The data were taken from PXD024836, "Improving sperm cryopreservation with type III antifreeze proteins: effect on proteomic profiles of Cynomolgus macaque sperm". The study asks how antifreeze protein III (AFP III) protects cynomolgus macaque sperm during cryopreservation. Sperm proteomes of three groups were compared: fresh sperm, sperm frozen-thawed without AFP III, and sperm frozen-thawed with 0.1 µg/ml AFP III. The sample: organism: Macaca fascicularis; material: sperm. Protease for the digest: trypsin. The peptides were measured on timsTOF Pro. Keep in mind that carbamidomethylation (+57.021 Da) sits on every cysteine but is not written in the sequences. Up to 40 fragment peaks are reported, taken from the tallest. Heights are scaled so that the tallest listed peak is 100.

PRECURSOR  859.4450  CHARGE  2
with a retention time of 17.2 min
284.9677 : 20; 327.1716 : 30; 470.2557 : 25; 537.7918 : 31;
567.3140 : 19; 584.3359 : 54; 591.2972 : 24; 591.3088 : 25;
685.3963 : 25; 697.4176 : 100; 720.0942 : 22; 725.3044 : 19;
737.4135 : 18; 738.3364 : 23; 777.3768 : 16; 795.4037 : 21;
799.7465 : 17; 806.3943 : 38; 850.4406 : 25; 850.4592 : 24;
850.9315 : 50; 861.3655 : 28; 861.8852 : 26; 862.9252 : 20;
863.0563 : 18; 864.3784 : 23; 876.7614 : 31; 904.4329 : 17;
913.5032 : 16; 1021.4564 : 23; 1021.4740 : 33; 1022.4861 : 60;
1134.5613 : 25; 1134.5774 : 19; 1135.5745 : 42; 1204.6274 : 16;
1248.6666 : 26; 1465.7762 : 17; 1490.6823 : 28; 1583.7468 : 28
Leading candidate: KVNELITNSQSEISR [90%]
Modified residues: none | Formula: C71H124N22O27 | Monoisotopic mass: 1716.9006 Da | Bond coverage: 5 of 14 | Order not fixed by the main ion series: V2-L5, T7-N8, S9-Q10, S11-R15
Peak identities:
| m/z | ion |
|---|---|
| 591.3088 | y5 |
| 806.3943 | y7 |
| 1021.4740 | y9 |
| 1134.5774 | y10 |
| 795.4037 | y14++ |
| 584.3359 | b5 |
| 697.4176 | b6 |
| 567.3140 | b5-NH3 |
| 850.4406 | prec-H2O++ |
| 850.9315 | prec-NH3++ |
| 470.2557 | internal NELI |